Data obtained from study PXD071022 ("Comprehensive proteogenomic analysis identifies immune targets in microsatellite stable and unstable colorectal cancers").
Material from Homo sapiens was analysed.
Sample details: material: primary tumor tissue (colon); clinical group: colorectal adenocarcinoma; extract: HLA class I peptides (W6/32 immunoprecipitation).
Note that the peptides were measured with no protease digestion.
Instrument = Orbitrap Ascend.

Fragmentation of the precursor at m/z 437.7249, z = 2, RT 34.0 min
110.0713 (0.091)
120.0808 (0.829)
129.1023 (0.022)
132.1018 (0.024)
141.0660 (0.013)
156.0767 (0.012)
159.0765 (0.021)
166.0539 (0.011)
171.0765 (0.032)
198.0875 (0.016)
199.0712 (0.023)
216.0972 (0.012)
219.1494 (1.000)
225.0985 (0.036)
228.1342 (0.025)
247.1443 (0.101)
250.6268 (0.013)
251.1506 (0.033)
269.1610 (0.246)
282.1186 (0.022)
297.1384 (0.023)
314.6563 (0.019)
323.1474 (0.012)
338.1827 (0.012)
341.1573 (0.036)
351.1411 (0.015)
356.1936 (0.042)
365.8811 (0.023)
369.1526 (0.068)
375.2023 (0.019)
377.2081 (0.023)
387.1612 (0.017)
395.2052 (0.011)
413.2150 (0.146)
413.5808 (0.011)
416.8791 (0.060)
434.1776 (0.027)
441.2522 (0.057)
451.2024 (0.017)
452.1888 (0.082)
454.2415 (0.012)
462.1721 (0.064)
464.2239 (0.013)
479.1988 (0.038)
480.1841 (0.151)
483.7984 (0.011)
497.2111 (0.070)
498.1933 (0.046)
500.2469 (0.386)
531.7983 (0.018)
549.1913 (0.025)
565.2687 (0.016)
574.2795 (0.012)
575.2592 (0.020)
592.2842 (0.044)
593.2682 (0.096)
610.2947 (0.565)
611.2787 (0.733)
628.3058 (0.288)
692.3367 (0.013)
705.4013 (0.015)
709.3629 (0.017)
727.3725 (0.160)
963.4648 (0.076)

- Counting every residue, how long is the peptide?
  Residues: 8.

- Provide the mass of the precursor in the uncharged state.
  873.435 Da, obtained as 2 × (m/z − 1.00728).

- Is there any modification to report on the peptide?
  Modifications to report: none.

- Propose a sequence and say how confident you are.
  FVQSGSHL (confidence 0.99)

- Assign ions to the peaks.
  immonium H: 110.0713
immonium F: 120.0808
y1: 132.1018
int QS-H2O: 198.0875
int QS: 216.0972
a2: 219.1494
int SH: 225.0985
int VQ: 228.1342
b2: 247.1443
y5++: 250.6268
y2-H2O: 251.1506
y2: 269.1610
int GSH: 282.1186
y6++: 314.6563
y3-H2O: 338.1827
y3: 356.1936
int SGSH: 369.1526
b3: 375.2023
y4-H2O: 395.2052
y4: 413.2150
y5: 500.2469
y6-H2O: 610.2947
y6-NH3: 611.2787
y6: 628.3058
y7-H2O: 709.3629
y7: 727.3725

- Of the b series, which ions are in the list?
  b2 and b3.

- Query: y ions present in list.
  y1, y2, y3, y4, y5, y6 and y7.

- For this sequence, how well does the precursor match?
  Compared with the calculated m/z (437.7245), the error amounts to +0.9 ppm.

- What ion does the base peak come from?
  The peak at m/z 219.1494 is a2: the first 2 residues (FV), charge 1+, minus CO.